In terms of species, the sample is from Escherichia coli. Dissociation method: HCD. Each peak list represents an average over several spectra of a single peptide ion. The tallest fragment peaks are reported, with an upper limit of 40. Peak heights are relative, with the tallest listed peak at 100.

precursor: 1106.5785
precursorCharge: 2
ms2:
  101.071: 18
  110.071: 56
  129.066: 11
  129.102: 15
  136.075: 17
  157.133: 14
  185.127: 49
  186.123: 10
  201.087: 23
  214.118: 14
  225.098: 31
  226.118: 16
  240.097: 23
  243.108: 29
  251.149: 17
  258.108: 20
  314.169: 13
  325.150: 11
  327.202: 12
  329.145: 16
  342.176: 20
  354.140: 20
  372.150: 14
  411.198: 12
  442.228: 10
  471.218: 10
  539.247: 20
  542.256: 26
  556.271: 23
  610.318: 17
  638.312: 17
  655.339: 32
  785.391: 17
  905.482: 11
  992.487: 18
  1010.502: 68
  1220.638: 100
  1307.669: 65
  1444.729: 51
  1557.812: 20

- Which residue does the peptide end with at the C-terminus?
  R, that is, arginine.

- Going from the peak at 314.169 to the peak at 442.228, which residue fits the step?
  Subtraction gives 128.059, which matches the residue mass of glutamine (Q) (128.059).

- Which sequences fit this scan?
  IAEQNVIHSPLPQGQQWTR[+10.0083]
Match confidence: 0.99
Could also be: -

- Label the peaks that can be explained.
    1220.638 y10+
  1010.502 y8+
  1307.669 y11+
  110.071 imm. H
  1444.729 y12+
  185.127 b2+
  655.339 b6+
  225.098 internal HS
  243.108 internal QN
  201.087 internal AE
  240.097 internal EQ-H2O
  556.271 b5+
  1557.812 y13+
  539.247 b5-NH3+
  342.176 internal QNV
  258.108 internal EQ
  354.140 internal EQN-H2O
  101.071 imm. Q
  251.149 internal IH
  638.312 b6-NH3+
  785.391 y6+
  226.118 internal PQ
  329.145 internal AEQ
  372.150 internal EQN
  214.118 internal NV
  157.133 a2+
  314.169 b3+
  327.202 internal NVI
  411.198 internal PQGQ
  905.482 b8+
  471.218 internal EQNV
  442.228 b4+
  186.123 internal NV-CO

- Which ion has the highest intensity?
  Assignment for m/z 1220.638: y10+, i.e. the last 10 residues (PLPQGQQWTR), charge 1+.

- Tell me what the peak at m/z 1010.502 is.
  Ion: y8+. m/z: 1010.502. Corresponds to the last 8 residues (PQGQQWTR), charge 1+.

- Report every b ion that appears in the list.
  b2, b3, b4, b5, b6 and b8.